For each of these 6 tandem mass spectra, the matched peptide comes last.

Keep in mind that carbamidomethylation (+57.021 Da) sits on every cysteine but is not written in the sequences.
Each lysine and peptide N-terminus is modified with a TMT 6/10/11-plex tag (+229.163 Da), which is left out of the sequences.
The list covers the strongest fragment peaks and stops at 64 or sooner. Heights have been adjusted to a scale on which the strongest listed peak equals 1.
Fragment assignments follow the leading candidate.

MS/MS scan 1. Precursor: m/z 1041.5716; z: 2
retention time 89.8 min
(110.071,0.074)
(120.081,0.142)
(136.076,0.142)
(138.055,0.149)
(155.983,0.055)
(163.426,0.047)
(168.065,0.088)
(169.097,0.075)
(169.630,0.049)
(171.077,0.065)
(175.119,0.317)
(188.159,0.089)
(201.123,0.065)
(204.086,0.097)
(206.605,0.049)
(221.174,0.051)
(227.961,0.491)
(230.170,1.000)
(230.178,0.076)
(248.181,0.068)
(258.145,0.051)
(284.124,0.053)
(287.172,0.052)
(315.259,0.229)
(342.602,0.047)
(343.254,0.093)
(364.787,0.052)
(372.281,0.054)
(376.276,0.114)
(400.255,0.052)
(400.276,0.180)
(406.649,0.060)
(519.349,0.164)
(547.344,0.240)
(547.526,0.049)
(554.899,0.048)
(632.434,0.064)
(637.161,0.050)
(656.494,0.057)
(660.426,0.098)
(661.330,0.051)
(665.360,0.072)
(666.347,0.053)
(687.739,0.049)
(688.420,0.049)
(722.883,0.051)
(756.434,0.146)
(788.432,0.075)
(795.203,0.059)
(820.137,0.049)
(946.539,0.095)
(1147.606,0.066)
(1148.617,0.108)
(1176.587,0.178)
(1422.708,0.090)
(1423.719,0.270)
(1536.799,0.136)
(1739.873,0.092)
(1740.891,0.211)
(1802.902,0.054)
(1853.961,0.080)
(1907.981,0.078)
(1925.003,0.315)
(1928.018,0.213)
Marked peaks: 175.119 y1 | 1422.708 y15 | 1739.873 y18 | 343.254 b1 | 400.276 b2 | 547.344 b3 | 660.426 b4 | 1147.606 b10 | 315.259 a1 | 372.281 a2 | 519.349 a3 | 632.434 a4 | 258.145 internal IGS | 120.081 immonium F | 136.076 immonium Y | 230.170 intact tag
Match: IGFIGGGNMAYAIGSGLVR
Confidence in the match: 0.90
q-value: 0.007; Order not shown by the fragments: G5-A10, Y11-V18

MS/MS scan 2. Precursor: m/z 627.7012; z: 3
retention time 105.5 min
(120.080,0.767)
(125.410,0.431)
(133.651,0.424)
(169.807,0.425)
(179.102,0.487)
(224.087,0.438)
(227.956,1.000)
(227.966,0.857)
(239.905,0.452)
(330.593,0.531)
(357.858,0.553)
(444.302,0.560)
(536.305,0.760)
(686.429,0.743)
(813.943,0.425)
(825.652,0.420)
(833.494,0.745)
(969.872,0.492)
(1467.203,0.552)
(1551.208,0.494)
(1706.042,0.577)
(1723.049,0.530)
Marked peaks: 536.305 y2 | 444.302 b2 | 686.429 b4 | 833.494 b5 | 120.080 immonium F
Match: TLIEFIAQSICK
Confidence in the match: 0.90
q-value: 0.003; Order not shown by the fragments: T1-L2, I3-E4, I6-I10, C11-K12

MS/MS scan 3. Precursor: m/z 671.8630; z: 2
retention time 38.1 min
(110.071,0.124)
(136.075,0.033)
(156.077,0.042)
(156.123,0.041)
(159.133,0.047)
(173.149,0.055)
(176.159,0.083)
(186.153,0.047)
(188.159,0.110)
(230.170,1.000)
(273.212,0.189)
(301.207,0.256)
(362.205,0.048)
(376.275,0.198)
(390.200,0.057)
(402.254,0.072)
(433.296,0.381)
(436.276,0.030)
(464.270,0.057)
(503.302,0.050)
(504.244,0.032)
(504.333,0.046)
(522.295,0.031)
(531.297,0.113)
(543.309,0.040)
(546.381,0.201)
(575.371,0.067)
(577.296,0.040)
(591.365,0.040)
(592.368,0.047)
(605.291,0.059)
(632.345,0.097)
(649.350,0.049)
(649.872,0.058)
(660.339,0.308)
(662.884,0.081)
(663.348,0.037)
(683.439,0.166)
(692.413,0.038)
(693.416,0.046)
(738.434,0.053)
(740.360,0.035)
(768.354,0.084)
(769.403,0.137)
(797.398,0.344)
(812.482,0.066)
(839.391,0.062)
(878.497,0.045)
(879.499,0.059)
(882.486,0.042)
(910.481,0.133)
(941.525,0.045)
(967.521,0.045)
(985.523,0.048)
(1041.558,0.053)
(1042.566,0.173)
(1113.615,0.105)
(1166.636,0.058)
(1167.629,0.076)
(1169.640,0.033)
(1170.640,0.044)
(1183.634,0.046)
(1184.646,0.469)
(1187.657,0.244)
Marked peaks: 376.275 y1 | 504.333 y2 | 575.371 y3 | 738.434 y4 | 390.200 b1 | 504.244 b2 | 605.291 b3 | 768.354 b4 | 839.391 b5 | 362.205 a1 | 577.296 a3 | 740.360 a4 | 663.348 precursor-NH3²⁺ | 136.075 immonium Y | 230.170 intact tag
Match: CNTYAQK
Confidence in the match: 0.90
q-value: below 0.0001; Order not shown by the fragments: none

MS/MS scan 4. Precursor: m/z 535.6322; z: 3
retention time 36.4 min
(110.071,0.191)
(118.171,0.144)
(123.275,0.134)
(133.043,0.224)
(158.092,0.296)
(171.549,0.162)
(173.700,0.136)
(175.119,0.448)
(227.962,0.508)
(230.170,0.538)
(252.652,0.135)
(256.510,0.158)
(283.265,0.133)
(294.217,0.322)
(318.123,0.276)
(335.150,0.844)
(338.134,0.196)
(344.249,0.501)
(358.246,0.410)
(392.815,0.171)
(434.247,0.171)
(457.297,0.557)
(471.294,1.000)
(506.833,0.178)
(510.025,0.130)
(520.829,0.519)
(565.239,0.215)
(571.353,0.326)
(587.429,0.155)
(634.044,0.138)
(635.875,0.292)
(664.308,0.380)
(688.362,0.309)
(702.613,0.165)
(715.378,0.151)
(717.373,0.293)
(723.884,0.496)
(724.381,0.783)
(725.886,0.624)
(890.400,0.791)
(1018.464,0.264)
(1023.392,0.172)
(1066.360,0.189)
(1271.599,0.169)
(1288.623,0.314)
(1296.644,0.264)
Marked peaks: 175.119 y1 | 335.150 y2 | 565.239 y4 | 664.308 y5 | 890.400 y7 | 1018.464 y8 | 587.429 b1 | 294.217 b1²⁺ | 358.246 b2²⁺ | 471.294 b4²⁺ | 520.829 b5²⁺ | 571.353 b6²⁺ | 635.875 b7²⁺ | 158.092 y1-NH3 | 318.123 y2-NH3 | 133.043 immonium C(cam) | 230.170 intact tag
Match: KQPEVTECR
Confidence in the match: 0.99
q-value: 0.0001; Order not shown by the fragments: P3-E4

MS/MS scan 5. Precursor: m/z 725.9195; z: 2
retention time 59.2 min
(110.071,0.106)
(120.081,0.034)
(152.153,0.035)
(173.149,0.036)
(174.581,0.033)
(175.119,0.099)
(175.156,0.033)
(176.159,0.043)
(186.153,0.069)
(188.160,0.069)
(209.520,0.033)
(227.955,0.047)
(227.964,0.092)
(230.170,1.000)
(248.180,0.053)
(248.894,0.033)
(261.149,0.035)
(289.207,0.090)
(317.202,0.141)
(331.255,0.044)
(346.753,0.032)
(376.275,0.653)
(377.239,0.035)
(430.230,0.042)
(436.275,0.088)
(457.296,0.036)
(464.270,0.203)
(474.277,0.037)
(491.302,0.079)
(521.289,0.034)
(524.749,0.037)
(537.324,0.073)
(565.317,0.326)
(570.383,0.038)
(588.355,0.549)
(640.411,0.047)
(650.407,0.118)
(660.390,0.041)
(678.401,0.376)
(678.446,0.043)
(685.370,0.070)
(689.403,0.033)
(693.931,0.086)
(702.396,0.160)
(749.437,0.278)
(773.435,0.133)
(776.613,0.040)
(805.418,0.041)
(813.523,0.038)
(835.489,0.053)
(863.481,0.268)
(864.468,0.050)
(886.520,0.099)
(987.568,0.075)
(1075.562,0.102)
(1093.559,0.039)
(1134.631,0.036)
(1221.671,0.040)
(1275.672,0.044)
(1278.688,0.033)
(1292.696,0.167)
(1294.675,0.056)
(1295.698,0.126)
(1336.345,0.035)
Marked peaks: 376.275 y1 | 491.302 y2 | 588.355 y3 | 702.396 y4 | 773.435 y5 | 886.520 y6 | 987.568 y7 | 1134.631 y8 | 317.202 b1 | 464.270 b2 | 565.317 b3 | 678.401 b4 | 749.437 b5 | 863.481 b6 | 1075.562 b8 | 474.277 y2-NH3 | 685.370 y4-NH3 | 660.390 b4-H2O | 289.207 a1 | 436.275 a2 | 537.324 a3 | 650.407 a4 | 835.489 a6 | 120.081 immonium F | 230.170 intact tag
Match: SFTLANPDK
Confidence in the match: 0.99
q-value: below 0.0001; Order not shown by the fragments: none

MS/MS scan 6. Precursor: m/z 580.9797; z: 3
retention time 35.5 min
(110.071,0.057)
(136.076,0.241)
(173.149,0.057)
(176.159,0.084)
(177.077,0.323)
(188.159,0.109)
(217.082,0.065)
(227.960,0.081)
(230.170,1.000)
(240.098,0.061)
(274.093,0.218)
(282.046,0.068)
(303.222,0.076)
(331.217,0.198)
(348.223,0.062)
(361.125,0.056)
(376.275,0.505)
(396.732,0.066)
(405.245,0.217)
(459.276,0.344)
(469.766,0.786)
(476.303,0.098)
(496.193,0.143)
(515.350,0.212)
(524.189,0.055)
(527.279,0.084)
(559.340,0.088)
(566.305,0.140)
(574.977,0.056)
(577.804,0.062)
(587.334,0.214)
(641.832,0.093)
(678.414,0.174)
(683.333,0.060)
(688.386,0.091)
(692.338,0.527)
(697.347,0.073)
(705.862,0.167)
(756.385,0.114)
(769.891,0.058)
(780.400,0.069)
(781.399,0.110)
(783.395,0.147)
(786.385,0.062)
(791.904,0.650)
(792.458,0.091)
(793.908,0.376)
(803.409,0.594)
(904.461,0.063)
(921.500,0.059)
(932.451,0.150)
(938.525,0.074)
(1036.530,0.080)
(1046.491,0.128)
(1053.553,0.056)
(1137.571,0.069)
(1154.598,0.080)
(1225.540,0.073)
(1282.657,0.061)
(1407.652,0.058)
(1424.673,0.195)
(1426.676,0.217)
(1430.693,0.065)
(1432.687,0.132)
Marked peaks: 376.275 y1 | 348.223 y3²⁺ | 405.245 y4²⁺ | 938.525 y5 | 469.766 y5²⁺ | 1053.553 y6 | 527.279 y6²⁺ | 1154.598 y7 | 577.804 y7²⁺ | 1282.657 y8 | 641.832 y8²⁺ | 705.862 y9²⁺ | 331.217 b1 | 459.276 b2 | 587.334 b3 | 688.386 b4 | 803.409 b5 | 932.451 b6 | 1046.491 b7 | 683.333 b9²⁺ | 515.350 y2-NH3 | 678.414 y3-NH3 | 792.458 y4-NH3 | 396.732 y4-NH3²⁺ | 921.500 y5-NH3 | 1036.530 y6-NH3 | 1137.571 y7-NH3 | 697.347 y9-NH3²⁺ | 786.385 b5-NH3 | 303.222 a1 | 559.340 a3 | 904.461 a6 | 574.977 precursor-H2O³⁺ | 217.082 internal TD | 136.076 immonium Y | 230.170 intact tag
Match: TQQTDENYRK
Confidence in the match: 0.99
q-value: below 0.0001; Order not shown by the fragments: Y8-R9

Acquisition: The sample under study is from Drosophila melanogaster. Sample conditions: material: embryos; time: 18-24 h after egg laying; extract: anti-HA immunoprecipitation; mixed conditions: BRWD3-HA IP and Oregon-R control IP, 3 replicates each. Protein cleavage by trypsin. Data were collected with HCD fragmentation on Orbitrap Fusion.